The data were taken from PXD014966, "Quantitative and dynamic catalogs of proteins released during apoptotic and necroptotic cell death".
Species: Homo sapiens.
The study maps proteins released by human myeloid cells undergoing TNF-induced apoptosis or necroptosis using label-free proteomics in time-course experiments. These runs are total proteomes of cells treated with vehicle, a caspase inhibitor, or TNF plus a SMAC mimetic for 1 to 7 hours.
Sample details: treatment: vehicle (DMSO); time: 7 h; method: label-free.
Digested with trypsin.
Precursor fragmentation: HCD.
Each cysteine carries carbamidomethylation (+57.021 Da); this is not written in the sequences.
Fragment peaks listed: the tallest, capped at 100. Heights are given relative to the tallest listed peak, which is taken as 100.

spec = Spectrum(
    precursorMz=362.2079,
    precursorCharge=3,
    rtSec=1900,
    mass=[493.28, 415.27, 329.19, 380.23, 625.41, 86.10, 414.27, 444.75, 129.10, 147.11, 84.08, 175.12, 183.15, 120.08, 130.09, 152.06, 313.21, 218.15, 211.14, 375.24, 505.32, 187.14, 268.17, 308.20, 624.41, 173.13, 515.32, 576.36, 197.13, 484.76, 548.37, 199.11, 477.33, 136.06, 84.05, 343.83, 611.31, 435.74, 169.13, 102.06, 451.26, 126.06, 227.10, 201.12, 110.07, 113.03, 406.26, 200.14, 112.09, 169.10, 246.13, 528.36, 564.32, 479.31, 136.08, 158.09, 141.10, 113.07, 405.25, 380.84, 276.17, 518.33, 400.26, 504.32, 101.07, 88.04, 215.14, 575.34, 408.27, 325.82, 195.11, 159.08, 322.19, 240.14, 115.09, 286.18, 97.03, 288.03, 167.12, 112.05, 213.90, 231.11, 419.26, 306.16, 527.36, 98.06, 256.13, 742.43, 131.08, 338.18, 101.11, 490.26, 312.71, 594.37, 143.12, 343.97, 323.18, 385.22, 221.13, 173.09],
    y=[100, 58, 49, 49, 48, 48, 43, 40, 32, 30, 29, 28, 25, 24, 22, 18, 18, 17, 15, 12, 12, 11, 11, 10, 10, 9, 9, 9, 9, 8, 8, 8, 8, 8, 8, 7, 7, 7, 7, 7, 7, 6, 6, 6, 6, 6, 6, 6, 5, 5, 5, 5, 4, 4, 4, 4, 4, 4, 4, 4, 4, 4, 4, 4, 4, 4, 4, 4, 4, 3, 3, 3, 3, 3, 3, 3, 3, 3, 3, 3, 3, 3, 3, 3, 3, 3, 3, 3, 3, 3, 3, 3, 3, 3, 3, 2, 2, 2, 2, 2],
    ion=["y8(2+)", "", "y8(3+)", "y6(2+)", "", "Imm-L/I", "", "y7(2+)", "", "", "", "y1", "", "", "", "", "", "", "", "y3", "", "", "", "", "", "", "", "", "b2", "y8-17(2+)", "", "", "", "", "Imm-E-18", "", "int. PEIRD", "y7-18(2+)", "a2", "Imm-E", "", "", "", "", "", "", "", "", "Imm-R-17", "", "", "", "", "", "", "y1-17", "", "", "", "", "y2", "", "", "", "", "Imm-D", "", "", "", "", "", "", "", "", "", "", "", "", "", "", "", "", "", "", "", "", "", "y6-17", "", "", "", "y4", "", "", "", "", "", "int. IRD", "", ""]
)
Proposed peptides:
1. VPEIRDVTR	0.99
Formula: C46H81N15O15
Precursor mass error: -1.6 ppm
Backbone bonds with an ion: 7 of 8
Measured neutral mass: 1083.602 Da